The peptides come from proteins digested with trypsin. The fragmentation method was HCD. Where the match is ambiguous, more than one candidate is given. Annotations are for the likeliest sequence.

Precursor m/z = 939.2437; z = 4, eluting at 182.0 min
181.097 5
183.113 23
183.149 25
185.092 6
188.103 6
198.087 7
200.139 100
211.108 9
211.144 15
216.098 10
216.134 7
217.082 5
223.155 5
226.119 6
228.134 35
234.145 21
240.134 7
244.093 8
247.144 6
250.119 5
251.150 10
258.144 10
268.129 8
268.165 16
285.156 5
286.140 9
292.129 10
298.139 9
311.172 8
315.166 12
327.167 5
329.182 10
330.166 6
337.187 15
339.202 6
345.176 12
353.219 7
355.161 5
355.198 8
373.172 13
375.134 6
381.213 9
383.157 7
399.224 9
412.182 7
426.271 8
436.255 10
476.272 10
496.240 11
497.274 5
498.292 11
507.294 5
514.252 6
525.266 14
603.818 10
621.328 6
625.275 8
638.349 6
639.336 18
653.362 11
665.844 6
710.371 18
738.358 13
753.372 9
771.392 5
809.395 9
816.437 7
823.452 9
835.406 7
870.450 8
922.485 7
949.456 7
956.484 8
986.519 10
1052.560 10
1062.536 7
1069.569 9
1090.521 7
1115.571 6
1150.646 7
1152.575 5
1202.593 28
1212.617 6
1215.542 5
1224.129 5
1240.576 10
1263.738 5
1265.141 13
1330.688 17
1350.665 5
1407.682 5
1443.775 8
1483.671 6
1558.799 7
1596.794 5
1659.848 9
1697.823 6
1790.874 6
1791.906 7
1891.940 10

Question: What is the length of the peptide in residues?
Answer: Number of residues: 34.

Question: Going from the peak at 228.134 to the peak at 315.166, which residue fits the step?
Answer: The step is 87.032; serine (S) has residue mass 87.032 and matches it.

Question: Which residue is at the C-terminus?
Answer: Lysine (K)

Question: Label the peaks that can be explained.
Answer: y2 +SK 234.145, y4 +LE 476.272, y5 +Y 639.336, y6 +A 710.371, y7 +I 823.452, y8 +Y 986.519, y9 +E 1115.571, y10 +S 1202.593, y11 +K 1330.688, y11^2 665.844, y12 +I 1443.775, y13 +D 1558.799, y14 +T 1659.848, y15 +M 1790.874, y16 +T 1891.940, y22^2 1265.141, b2 +NL 228.134, b3 +S 315.166, y2-H2O 216.134, y3-H2O 345.176, y5-H2O 621.328, y13-NH3^2 771.392, b2-NH3 211.108, b3-NH3 298.139, b4-NH3 355.161, b13-NH3^2 653.362, a2 200.139, internal-PS 185.092, internal-EN-CO 216.098, internal-TD 217.082, internal-LSG-H2O 240.134, internal-EN 244.093, internal-LSG 258.144, internal-GID 286.140, internal-TDI 330.166, internal-SGID 373.172, internal-PSTL 399.224, internal-PAEN 412.182, internal-PSTLV 498.292, internal-PAENL 525.266, internal-PAENLI 638.349

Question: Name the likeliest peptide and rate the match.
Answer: NLSGIDPSTLVKPAENLITMTDIKSEYIAYLESK
Chance of being right: 0.99
Also possible: none

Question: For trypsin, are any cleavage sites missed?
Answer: Yes; the enzyme missed 1, after K24.